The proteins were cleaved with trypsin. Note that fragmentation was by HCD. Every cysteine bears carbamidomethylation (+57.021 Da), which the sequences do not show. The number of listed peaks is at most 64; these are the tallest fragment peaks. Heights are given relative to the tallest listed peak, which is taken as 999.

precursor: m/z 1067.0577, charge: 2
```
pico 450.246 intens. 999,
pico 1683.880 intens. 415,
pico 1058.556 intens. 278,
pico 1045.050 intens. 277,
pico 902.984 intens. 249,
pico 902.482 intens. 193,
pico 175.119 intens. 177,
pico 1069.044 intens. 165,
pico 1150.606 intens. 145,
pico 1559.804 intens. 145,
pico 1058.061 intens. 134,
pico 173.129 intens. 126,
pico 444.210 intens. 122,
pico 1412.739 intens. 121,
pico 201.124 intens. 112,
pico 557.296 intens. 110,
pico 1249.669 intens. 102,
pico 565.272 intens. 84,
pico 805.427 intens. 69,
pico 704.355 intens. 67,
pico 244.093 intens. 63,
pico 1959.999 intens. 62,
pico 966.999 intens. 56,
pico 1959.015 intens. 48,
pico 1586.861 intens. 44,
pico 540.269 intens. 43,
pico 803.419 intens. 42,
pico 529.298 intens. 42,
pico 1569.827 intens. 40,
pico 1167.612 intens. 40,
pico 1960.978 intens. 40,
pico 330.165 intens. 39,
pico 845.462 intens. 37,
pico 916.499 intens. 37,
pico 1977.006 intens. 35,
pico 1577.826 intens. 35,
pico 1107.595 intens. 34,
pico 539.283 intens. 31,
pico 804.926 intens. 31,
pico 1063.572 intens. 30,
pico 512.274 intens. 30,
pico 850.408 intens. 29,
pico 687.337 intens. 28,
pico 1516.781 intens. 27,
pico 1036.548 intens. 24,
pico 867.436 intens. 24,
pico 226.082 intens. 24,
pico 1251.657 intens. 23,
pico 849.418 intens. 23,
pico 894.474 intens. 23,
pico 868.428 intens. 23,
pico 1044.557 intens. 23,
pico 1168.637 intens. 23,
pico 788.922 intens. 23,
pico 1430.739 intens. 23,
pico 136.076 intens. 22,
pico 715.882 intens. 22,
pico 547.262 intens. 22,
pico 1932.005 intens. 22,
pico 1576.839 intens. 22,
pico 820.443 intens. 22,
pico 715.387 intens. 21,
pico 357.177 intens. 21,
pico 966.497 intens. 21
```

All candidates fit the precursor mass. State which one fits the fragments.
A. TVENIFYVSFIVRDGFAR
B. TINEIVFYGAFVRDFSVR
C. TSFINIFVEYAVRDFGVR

Final answer: A, TVENIFYVSFIVRDGFAR. The matched b and y ions number 21 for A, 3 for B and 2 for C.

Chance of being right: 99%
Assignments:
imm Y 136.076
a2 173.129
y1 175.119
b2 201.124
EN-H2O internal 226.082
EN internal 244.093
b3 330.165
ENI internal 357.177
b4 444.210
y4 450.246
a5 529.298
b5-H2O 539.283
b5-NH3 540.269
y5-H2O 547.262
b5 557.296
y5 565.272
b6-NH3 687.337
b6 704.355
y12^2 715.387
y13^2 788.922
y7-NH3 803.419
y7 820.443
y14^2 845.462
b7-H2O 849.418
b7-NH3 850.408
b7 867.436
y15^2 902.482
y15^2 isotope 902.984
y8-NH3 916.499
b8 966.497
y16^2 966.999
precursor-H2O^2 1058.061
precursor-NH3^2 1058.556
y9-NH3 1063.572
y10-NH3 1150.606
y10 1167.612
y11-NH3 1249.669
b12 1412.739
y13-NH3 1559.804
y13 1576.839
b14 1683.880
b17 1959.015